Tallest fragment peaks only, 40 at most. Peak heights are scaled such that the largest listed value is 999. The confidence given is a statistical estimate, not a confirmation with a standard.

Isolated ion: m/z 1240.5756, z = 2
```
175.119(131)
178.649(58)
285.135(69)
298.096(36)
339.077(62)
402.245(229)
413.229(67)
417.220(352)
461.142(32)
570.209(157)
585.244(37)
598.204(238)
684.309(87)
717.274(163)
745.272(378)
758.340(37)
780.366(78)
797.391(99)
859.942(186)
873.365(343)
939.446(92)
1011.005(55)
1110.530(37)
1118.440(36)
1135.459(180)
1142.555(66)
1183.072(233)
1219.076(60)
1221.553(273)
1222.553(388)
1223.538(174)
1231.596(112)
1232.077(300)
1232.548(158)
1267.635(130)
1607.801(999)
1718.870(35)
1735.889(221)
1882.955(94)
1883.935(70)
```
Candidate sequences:
1) DGQC(cam)HFKPGSVGATVTGYTDVQR (prob. 90%)
Molecular formula: C105H162N32O36S; Bond coverage: 9 of 22; Protein: Cathepsin L (NEMVEDRAFT_v1g180651, A7RPY5); Position in protein: 203-225
Ions assigned:
```
175.119(131) (y1)
178.649(58) (n/a)
285.135(69) (int(HF))
298.096(36) (int(C(cam)H))
339.077(62) (n/a)
402.245(229) (y3)
413.229(67) (int(HFK))
417.220(352) (n/a)
461.142(32) (b4)
570.209(157) (a5)
585.244(37) (n/a)
598.204(238) (b5)
684.309(87) (n/a)
717.274(163) (a6)
745.272(378) (b6)
758.340(37) (n/a)
780.366(78) (n/a)
797.391(99) (n/a)
859.942(186) (y17-NH3^2+)
873.365(343) (b7)
939.446(92) (y8)
1011.005(55) (n/a)
1110.530(37) (n/a)
1118.440(36) (n/a)
1135.459(180) (n/a)
1142.555(66) (n/a)
1183.072(233) (y22^2+)
1219.076(60) (n/a)
1221.553(273) (n/a)
1222.553(388) (n/a)
1223.538(174) (n/a)
1231.596(112) (n/a)
1232.077(300) (p-NH3^2+)
1232.548(158) (n/a)
1267.635(130) (y12)
1607.801(999) (y16)
1718.870(35) (y17-NH3)
1735.889(221) (y17)
1882.955(94) (y18)
1883.935(70) (n/a)
```

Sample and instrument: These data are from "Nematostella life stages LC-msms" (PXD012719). Source species: Nematostella vectensis. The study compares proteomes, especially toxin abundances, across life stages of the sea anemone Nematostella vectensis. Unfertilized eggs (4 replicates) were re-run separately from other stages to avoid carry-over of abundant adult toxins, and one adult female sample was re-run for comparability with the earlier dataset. Digestion protease: trypsin. Data were collected with HCD fragmentation on Q Exactive.